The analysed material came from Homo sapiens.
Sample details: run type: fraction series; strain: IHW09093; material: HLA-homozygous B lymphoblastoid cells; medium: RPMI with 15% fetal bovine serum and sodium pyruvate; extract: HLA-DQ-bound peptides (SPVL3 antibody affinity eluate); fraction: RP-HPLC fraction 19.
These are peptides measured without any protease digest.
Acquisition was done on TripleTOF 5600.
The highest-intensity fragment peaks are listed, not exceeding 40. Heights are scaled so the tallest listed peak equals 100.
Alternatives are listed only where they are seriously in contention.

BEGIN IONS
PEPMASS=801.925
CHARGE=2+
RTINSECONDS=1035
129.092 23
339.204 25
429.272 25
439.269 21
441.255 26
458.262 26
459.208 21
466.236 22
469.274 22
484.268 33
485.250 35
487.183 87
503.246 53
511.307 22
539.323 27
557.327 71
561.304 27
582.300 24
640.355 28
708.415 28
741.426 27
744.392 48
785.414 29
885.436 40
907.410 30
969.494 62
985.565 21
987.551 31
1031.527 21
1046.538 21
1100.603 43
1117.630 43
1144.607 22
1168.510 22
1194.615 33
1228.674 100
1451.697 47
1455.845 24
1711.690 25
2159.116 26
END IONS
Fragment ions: y4 = 503.246, y9 = 1046.538, y13^2+ = 744.392, b4 = 458.262, b5 = 557.327, b10 = 1100.603, b11 = 1228.674, y4-H2O = 485.250, b3-H2O = 339.204, b5-H2O = 539.323, b6-H2O = 640.355, b9-H2O = 969.494, NLQL internal = 469.274
Sequence: DKLTVTSQNLQLEN - 90%
Molecular formula: C67H115N19O26; Calculated monoisotopic mass: 1601.8261 Da; Cleavages seen: 5 of 13; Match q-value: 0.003; Measured neutral mass: 1601.835 Da